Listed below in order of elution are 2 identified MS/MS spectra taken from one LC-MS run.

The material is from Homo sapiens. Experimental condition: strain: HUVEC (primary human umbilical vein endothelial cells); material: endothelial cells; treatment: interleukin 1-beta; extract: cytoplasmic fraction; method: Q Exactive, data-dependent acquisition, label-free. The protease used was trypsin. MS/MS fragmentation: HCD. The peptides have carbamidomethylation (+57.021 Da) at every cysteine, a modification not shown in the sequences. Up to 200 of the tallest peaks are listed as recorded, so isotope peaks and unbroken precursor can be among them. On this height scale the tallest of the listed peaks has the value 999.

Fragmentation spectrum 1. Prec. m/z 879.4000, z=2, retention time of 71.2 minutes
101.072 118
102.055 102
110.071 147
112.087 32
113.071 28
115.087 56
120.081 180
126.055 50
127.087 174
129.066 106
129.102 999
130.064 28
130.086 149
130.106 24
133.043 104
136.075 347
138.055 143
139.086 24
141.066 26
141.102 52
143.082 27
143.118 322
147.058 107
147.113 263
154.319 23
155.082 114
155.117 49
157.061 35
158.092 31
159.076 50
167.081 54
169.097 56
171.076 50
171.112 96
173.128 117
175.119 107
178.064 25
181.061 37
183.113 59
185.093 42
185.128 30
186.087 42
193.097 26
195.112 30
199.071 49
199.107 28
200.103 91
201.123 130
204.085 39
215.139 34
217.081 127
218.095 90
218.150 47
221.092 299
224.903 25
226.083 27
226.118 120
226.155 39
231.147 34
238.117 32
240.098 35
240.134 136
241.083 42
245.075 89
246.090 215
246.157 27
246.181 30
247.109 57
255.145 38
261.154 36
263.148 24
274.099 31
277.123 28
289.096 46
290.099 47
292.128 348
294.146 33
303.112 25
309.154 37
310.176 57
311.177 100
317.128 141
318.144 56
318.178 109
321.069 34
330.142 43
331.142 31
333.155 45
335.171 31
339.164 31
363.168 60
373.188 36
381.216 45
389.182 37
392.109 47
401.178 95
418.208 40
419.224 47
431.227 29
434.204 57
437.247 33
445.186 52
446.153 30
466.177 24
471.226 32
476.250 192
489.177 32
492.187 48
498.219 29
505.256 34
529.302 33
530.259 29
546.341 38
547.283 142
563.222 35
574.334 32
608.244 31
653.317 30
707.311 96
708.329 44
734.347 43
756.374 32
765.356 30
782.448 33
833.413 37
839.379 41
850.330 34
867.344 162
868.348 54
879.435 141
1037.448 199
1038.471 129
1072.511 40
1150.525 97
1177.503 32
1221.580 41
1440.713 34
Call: (carb)-YGAAMALGICCAGTGNK
Estimated probability: 90%
Fragment annotation:
y1-H2O 129.102
y1-NH3 130.086
y1-H2O iso1 130.106
imm(C(cam)) 133.043
imm(Y) 136.075
y1 147.113
int. GAA 200.103
b2-H2O 246.090
y2 261.154
int. CAG 289.096
b3-H2O 317.128
y3 318.178
int. GTGN 330.142
int. GIC 331.142
int. MALG 373.188
y4 419.224
y5 476.250
y6-NH3 530.259
y6 547.283
b6 608.244
y7 707.311
y8-NH3 850.330
y8 867.344
y8 iso1 868.348
y10 1037.448
y11 1150.525
y12 1221.580

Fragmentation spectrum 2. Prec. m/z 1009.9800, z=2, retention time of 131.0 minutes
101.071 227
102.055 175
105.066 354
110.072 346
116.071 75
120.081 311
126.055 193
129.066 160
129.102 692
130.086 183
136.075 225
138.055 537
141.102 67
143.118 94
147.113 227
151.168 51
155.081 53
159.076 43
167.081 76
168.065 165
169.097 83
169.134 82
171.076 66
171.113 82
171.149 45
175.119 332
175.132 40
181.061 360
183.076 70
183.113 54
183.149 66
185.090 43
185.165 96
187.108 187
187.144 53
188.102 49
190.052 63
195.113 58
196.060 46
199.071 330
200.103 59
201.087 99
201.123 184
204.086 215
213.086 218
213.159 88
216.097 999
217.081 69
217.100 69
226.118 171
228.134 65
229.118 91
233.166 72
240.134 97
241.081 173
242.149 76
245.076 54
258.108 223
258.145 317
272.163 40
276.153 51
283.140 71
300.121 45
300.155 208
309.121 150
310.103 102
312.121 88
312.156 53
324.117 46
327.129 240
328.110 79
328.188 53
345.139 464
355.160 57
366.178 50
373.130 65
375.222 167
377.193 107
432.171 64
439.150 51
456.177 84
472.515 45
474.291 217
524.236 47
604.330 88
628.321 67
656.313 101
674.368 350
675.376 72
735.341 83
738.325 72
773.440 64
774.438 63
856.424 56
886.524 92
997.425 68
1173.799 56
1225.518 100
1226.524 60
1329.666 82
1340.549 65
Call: SQESQEADEQLVAEVVEK via the M+1 peak
Estimated probability: 85%
Also possible: SQESQ(deam)EADEQLVAEVVEK (confidence 5%)
Fragment annotation under the best match:
imm(Q) 101.071
imm(E) 102.055
y1-H2O 129.102
y1-NH3 130.086
y1 147.113
a2 188.102
b2-NH3 199.071
b2 216.097
b2 iso1 217.100
y2-H2O 258.145
y2 276.153
int. VAE 300.155
b3-H2O 327.129
b3-NH3 328.110
int. EVV 328.188
b3 345.139
y3 375.222
b4 432.171
y4 474.291
y6 674.368
y6 iso1 675.376
y7 773.440
y7 iso1 774.438
y8 886.524